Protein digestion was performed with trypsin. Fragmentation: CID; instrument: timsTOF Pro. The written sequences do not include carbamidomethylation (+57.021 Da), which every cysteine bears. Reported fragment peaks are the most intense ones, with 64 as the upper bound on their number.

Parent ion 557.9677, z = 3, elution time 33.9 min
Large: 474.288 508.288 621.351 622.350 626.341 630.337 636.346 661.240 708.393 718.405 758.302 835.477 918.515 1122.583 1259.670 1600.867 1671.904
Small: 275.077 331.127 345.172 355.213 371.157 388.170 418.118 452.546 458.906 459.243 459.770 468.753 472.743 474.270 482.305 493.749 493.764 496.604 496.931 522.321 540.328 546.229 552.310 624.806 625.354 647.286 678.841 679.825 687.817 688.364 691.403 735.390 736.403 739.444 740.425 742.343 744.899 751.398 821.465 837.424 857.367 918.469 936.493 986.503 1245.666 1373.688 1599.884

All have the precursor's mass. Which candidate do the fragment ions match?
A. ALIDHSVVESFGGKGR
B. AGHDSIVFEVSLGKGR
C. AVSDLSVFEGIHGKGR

Candidate A: ALIDHSVVESFGGKGR. The b and y ions that match come to 12 for A, 1 for B and 2 for C.

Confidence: secure, 99%
Annotation: {"y9 2+": 468.75, "y5": 474.27, "y6": 621.35, "y12 2+": 630.34, "y13-H2O 2+": 678.84, "y7": 708.39, "b7-H2O": 718.41, "y14-H2O 2+": 735.39, "b7": 736.40, "b8": 835.48, "y8": 837.42, "y9-H2O": 918.47, "y9": 936.49, "y11": 1122.58, "y12": 1259.67, "y15": 1600.87, "prec": 1671.90}